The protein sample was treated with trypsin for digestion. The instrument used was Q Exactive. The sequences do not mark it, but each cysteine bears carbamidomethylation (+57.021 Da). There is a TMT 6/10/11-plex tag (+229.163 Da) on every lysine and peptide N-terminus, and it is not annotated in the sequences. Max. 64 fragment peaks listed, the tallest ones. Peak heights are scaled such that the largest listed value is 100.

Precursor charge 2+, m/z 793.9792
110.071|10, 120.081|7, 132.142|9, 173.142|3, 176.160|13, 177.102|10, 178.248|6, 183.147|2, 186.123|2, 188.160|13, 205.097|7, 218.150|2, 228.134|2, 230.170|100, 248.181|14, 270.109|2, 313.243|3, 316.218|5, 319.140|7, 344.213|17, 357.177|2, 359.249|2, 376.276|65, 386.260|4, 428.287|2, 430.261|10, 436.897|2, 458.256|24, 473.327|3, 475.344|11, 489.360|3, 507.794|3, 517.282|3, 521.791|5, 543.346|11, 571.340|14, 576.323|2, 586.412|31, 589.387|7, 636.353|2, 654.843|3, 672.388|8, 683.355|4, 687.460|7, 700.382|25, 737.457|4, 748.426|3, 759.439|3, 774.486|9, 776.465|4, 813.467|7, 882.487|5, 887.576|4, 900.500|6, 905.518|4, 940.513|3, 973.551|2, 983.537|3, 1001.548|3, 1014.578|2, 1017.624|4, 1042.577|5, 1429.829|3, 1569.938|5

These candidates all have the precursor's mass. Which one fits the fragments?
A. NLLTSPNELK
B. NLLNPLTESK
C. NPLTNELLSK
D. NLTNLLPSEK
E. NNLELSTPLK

Choice E (NNLELSTPLK). Matches (b and y ions) = 3 for A, 2 for B, 2 for C, 3 for D and 13 for E.

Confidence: 99%
Explained peaks:
| m/z | ion |
|---|---|
| 228.134 | internal-NL |
| 230.170 | tag ion |
| 316.218 | a1 |
| 344.213 | b1 |
| 357.177 | internal-NLE |
| 359.249 | y1-NH3 |
| 376.276 | y1 |
| 430.261 | a2 |
| 458.256 | b2 |
| 489.360 | y2 |
| 543.346 | a3 |
| 571.340 | b3 |
| 586.412 | y3 |
| 672.388 | a4 |
| 683.355 | b4-NH3 |
| 687.460 | y4 |
| 700.382 | b4 |
| 774.486 | y5 |
| 813.467 | b5 |
| 882.487 | b6-H2O |
| 887.576 | y6 |
| 900.500 | b6 |
| 973.551 | a7 |
| 983.537 | b7-H2O |
| 1001.548 | b7 |